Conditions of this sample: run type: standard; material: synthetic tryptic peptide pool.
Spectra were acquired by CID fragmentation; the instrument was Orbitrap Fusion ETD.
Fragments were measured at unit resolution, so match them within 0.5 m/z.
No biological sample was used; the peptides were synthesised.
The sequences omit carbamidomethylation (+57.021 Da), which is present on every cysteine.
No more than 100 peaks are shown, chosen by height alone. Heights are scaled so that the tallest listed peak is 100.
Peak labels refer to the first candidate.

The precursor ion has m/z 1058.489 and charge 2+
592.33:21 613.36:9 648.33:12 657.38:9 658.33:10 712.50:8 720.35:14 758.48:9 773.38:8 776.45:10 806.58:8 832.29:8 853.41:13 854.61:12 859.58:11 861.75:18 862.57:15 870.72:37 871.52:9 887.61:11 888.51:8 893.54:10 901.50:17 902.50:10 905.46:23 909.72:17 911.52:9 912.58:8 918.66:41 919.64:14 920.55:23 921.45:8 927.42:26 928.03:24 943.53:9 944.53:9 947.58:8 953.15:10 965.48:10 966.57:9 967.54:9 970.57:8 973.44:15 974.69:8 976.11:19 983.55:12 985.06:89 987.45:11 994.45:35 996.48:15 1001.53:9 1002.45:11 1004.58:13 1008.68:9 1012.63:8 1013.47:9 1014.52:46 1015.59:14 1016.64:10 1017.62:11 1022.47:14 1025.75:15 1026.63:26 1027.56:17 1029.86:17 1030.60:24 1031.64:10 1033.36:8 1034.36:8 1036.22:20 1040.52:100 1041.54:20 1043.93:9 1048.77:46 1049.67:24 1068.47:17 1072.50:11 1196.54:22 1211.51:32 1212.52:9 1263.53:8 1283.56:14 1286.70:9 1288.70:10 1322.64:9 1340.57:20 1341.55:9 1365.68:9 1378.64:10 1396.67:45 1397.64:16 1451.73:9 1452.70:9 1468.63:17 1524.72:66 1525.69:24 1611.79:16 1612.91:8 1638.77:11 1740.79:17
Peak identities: 592.33 is y(5), 720.35 is y(6), 920.55 is y(8), 1048.77 is y(9), 1211.51 is y(10), 1340.57 is y(11), 1468.63 is y(12), 1638.77 is y(14), 870.72 is y(15)(2+), 1001.53 is y(17)(2+), 648.33 is b(6), 776.45 is b(7), 905.46 is b(8), 1068.47 is b(9), 1196.54 is b(10), 1283.56 is b(11), 1396.67 is b(12), 1524.72 is b(13), 1611.79 is b(14), 1740.79 is b(15), 985.06 is b(17)(2+), 758.48 is b(7)-H2O, 1378.64 is b(12)-H2O, 921.45 is y(8) isotope, 1212.52 is y(10) isotope, 1341.55 is y(11) isotope, 1397.64 is b(12) isotope, 1525.69 is b(13) isotope, 1612.91 is b(14) isotope
Possible peptides:
  NFDTGLQEYKSLQSELDE, 0.99
Formula: C91H138N22O36 | Bonds covered: 14 of 17 | Measured neutral mass: 2114.963 Da | Termini: one end was not made by the enzyme | Order not shown by the fragments: F2-D3, G5-L6, L16-D17